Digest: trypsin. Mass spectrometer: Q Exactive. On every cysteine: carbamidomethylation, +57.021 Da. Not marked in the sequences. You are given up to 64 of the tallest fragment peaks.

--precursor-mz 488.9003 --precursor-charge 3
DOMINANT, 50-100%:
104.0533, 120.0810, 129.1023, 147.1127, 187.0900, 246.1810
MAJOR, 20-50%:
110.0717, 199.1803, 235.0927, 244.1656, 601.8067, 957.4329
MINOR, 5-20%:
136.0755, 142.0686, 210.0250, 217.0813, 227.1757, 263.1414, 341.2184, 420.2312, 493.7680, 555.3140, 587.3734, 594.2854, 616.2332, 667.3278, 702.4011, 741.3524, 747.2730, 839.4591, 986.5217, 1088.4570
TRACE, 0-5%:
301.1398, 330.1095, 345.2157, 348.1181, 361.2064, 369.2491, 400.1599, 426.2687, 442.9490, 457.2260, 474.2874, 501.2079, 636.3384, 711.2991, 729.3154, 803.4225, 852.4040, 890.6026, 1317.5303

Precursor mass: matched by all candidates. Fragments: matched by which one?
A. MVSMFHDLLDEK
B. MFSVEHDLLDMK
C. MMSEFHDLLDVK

The answer is C, MMSEFHDLLDVK. Tally of matched b and y ions: 2 for A, 3 for B and 12 for C.

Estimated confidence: 0.99
Peak annotations: 147.1127 is y1, 246.1810 is y2, 361.2064 is y3, 474.2874 is y4, 587.3734 is y5, 702.4011 is y6, 839.4591 is y7, 420.2312 is y7 2+, 986.5217 is y8, 493.7680 is y8 2+, 601.8067 is y10 2+, 667.3278 is y11 2+, 129.1023 is y1-H2O, 235.0927 is a2, 199.1803 is internal LL-CO, 217.0813 is internal SE, 227.1757 is internal LL, 400.1599 is internal FHD, 457.2260 is internal DLLD, 501.2079 is internal SEFH, 104.0533 is Imm-M, 110.0717 is Imm-H, 120.0810 is Imm-F